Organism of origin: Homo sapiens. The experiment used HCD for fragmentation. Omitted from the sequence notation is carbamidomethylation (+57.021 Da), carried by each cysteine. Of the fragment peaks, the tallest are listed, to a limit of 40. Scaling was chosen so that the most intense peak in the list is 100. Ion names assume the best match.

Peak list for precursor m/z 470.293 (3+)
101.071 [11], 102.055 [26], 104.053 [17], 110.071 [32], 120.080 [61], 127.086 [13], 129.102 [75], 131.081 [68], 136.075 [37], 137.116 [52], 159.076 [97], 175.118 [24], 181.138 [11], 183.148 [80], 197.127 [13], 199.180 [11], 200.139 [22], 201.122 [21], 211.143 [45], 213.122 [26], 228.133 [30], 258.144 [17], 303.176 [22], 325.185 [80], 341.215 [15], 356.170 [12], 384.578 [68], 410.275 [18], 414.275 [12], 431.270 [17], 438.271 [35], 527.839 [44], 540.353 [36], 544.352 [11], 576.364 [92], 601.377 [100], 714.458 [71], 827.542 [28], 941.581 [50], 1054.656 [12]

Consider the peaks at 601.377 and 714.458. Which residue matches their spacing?
The match is leucine or isoleucine (L/I): gap 113.081, residue mass 113.084.

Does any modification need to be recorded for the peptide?
No, none.

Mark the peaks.
131.081 -> a2, 159.076 -> b2, 175.118 -> y1, 183.148 -> PL-CO internal, 197.127 -> VP internal, 200.139 -> KA internal, 211.143 -> PL internal, 228.133 -> LN internal, 258.144 -> b3, 303.176 -> y3, 325.185 -> PLN internal, 341.215 -> LNL internal, 384.578 -> y11^3+, 414.275 -> y8^2+, 431.270 -> y4, 438.271 -> PLNL internal, 527.839 -> y10^2+, 544.352 -> y5, 576.364 -> y11^2+, 601.377 -> y6, 714.458 -> y7, 827.542 -> y8, 941.581 -> y9

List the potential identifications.
SAVPLNLIGLKAGR
ID confidence: secure, 99%